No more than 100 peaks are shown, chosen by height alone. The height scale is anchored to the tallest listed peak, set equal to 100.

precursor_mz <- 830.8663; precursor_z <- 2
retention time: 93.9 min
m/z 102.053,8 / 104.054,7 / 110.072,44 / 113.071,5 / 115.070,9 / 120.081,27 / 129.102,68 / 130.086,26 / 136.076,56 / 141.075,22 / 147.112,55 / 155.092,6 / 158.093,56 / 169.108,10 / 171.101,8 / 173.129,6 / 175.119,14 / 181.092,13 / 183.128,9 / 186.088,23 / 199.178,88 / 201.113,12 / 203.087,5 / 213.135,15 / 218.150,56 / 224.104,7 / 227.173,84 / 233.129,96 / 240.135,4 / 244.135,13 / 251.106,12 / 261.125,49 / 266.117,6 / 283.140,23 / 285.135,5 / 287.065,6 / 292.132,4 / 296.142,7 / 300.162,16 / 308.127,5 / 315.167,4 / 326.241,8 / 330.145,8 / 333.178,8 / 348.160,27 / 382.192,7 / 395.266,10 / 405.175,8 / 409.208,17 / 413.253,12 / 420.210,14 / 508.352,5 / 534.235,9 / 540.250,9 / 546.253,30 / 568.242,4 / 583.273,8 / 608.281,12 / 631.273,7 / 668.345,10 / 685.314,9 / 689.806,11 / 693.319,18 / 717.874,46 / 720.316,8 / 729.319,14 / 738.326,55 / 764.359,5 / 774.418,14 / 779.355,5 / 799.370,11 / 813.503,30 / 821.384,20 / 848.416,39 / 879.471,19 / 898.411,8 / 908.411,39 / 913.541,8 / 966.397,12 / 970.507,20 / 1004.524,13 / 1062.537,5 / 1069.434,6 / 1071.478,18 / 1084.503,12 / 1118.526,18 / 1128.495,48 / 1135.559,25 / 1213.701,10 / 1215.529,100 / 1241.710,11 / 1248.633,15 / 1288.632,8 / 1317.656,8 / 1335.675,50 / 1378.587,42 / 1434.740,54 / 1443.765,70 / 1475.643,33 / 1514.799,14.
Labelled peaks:
| m/z | ion |
|---|---|
| 147.112 | y1 |
| 546.253 | y4 |
| 693.319 | y5 |
| 764.359 | y6 |
| 821.384 | y7 |
| 908.411 | y8 |
| 1071.478 | y9 |
| 1128.495 | y10 |
| 1215.529 | y11 |
| 1378.587 | y12 |
| 689.806 | y12^2 |
| 1475.643 | y13 |
| 738.326 | y13^2 |
| 186.088 | b2 |
| 283.140 | b3 |
| 129.102 | y1-H2O |
| 130.086 | y1-NH3 |
| 729.319 | y13-H2O^2 |
| 158.093 | a2 |
| 405.175 | PYSG internal |
| 568.242 | PYSGY internal |
| 110.072 | immonium H |
| 120.081 | immonium F |
| 136.076 | immonium Y |
Possible sequences:
* NAPYSGYSGAFHC[+45.9877]LK, confident
PTMs: methylthio (MMTS) blocking on C13
Elemental formula: C74H105N19O21S2
Theoretical neutral mass: 1659.7174 Da
Bonds covered: 11 of 14
Neutral mass: 1659.718 Da
Order not fixed by the main ion series: N1-A2, H12-L14
Likely also present: LIVSLMRPPAYSDAK, 2+, precursor 830.96. Ions: y2 218.150, b2 227.173, b3 326.241, y3 333.178, y4 420.210, y5 583.273, b7 813.503, y8 848.416, y10 1135.559, b11 1241.710, y11 1248.633, y12 1335.675, y13 1434.740, b13 1443.765, b14 1514.799

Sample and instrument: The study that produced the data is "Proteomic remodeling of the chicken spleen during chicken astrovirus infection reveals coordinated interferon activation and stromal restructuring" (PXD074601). The material is from Gallus gallus. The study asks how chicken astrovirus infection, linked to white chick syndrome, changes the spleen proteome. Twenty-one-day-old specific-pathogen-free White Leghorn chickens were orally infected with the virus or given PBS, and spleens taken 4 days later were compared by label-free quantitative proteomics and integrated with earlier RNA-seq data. Recorded for this sample: strain: specific-pathogen-free White Leghorn; material: spleen; time: 4 days post-infection. Digest: trypsin. Tandem mass spectra were obtained on Q Exactive.